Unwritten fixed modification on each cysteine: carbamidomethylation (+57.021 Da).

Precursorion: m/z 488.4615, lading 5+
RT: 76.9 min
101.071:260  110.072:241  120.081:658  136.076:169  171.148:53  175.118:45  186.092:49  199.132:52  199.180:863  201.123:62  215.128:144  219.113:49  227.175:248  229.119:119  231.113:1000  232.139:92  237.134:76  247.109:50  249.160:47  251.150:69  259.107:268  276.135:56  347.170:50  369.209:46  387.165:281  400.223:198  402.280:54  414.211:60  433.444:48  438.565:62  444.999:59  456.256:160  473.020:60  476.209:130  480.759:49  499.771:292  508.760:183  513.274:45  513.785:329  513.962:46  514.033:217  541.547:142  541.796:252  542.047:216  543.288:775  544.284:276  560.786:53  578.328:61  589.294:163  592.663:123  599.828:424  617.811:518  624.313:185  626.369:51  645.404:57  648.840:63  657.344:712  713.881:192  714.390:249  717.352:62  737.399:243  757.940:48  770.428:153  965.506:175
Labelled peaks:
mz,ion
175.12,y1
402.28,y3
645.40,y5
456.26,y7(2+)
499.77,y8(2+)
543.29,y9(2+)
599.83,y10(2+)
400.22,y10(3+)
657.34,y11(2+)
438.57,y11(3+)
713.88,y12(2+)
770.43,y13(2+)
592.66,y15(3+)
259.11,b2
387.17,b3
231.11,a2
199.18,internal LL-CO
201.12,internal LS
227.18,internal LL
229.12,internal LD
237.13,internal HV
251.15,internal LH
276.14,internal FQ
414.21,internal YLH
101.07,immonium Q
110.07,immonium H
120.08,immonium F
136.08,immonium Y
714.39,y12(2+)+i
Best candidate: [-17.0265]-QFQYLHVLLDLSSHEKDKVR [99%]
Chemical formula: C111H172N30O32
Theoretical neutral mass: 2437.2754 Da
Cleavages seen: 13 of 19
Source protein: Symplekin (SYMPK, Q92797)
Location: 710-729
Species: Homo sapiens

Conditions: The sample was prepared from Homo sapiens. Experimental condition: strain: Jurkat; extract: K-GG peptide immunoprecipitation; method: SILAC triple labelling (light/medium/heavy), basic reversed-phase fractionation; fraction: basic reversed-phase fraction 8. Digestion of the proteins employed trypsin. Peptides were fragmented with HCD.